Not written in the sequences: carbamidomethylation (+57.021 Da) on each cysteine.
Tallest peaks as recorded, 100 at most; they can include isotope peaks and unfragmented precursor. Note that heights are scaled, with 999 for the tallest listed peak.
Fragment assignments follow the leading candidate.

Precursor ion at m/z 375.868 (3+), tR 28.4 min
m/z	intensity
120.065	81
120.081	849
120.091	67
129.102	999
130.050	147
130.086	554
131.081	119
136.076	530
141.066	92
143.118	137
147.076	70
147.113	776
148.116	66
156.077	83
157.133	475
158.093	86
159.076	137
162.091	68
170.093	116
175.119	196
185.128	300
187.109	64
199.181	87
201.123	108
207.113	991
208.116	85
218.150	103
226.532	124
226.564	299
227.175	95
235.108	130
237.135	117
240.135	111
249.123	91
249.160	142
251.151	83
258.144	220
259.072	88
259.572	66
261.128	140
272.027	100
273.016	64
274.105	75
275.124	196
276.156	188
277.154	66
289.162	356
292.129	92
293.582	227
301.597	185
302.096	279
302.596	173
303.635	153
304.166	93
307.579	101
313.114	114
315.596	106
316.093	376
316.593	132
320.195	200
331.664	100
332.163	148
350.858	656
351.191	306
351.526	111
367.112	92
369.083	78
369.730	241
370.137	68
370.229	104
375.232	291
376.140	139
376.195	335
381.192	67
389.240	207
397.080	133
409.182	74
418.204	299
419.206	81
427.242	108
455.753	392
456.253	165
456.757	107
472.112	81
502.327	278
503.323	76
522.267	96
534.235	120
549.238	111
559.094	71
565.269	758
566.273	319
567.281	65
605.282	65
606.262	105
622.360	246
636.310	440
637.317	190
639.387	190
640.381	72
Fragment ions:
129.102	y1-18
147.113	y1
130.086	y1-17
455.753	y8^2+
502.327	y4
622.360	y5-17
369.730	y6^2+
258.144	y2-18
389.240	y3
320.195	y5^2+
639.387	y5
276.156	y2
456.253	y8^2+ isotope
303.635	b7-18^2+
427.242	y7^2+
456.757	y8^2+ 2nd isotope
606.262	b7-18
370.229	y6^2+ isotope
274.105	internal-TGD
409.182	internal-GDVH
370.137	b5-18
148.116	y1 isotope
Proposed peptide: GGTGDVHLLEK
Certainty: 99%
Molecular formula: C48H80N14O17
Monoisotopic mass: 1124.5826 Da
Share of listed intensity explained: 28%
Bonds covered: 8 of 10
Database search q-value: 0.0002
Protein: Riboflavin biosynthesis protein (Ferpe_0197, H9UA05)
Position in protein: 122-132
Taxon: Fervidobacterium pennivorans
Stretches of unproven order: G1-T3
Probably co-isolated: LAFEGGR (2+, m/z 375.20): y1 175.119, b2 185.128, y3 289.162, y4 418.204, y5 565.269, y6 636.310

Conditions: Source species: Fervidobacterium pennivorans DSM 9078. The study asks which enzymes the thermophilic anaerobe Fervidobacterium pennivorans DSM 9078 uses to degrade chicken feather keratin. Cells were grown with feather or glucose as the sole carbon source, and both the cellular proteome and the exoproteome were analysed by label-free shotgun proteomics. Sample conditions: strain: DSM 9078; genome: CP003260. The proteins underwent trypsin digestion. The measurements were made on Orbitrap Exploris 480.